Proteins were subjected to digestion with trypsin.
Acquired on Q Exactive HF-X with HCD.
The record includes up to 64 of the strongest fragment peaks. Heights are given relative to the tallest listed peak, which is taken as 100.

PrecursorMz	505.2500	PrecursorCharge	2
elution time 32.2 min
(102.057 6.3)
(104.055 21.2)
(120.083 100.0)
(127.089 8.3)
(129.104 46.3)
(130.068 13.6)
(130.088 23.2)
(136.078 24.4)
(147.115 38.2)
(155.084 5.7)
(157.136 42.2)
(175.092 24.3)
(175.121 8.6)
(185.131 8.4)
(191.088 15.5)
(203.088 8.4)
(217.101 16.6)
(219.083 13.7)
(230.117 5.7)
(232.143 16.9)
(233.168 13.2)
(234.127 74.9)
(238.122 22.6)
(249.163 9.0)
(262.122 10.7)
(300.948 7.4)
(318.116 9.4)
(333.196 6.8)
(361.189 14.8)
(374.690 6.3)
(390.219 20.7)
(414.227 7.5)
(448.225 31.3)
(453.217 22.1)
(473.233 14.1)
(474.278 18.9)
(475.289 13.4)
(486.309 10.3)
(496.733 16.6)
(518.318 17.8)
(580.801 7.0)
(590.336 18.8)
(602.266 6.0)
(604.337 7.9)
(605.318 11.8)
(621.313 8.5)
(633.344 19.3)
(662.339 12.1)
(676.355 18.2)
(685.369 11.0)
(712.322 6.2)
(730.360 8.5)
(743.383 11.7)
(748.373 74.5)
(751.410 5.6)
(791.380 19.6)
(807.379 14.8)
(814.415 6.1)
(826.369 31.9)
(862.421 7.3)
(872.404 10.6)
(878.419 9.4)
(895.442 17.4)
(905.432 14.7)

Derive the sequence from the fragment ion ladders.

Precursor m/z 505.2500 at 2+ works out to 1008.485 Da neutral mass.

y ions: C-terminus first, starting mass water plus a proton (19.018):
y1 147.115: +128.097 = K
y2 333.196: +186.081 = W
y3 390.219: +57.023 = G
y4 518.318: +128.099 = K
y5 633.344: +115.026 = D
y6 748.373: +115.029 = D
y7 895.442: +147.069 = F
Going from the last y ion to the whole peptide (MH+): 114.05 = N

Match: NFDDKGWK, calculated mass 1008.466 Da.

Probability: 0.99
Peaks accounted for: 120.083: Imm-F | 129.104: y_1-H2O | 130.088: y_1-NH3 | 147.115: y_1 | 234.127: a_2 | 262.122: b_2 | 333.196: y_2 | 374.690: y_6^2 | 390.219: y_3 | 448.225: y_7^2 | 496.733: prec-NH3^2 | 518.318: y_4 | 602.266: b_5-H2O | 633.344: y_5 | 730.360: y_6-H2O | 748.373: y_6 | 878.419: y_7-NH3 | 895.442: y_7
Further peaks fit a co-eluting peptide: M(+15.99)ADAMIEGR (2+), giving 175.121: y_1 | 219.083: b_2 | 232.143: y_2 | 361.189: y_3 | 605.318: y_5 | 676.355: y_6 | 791.380: y_7 | 862.421: y_8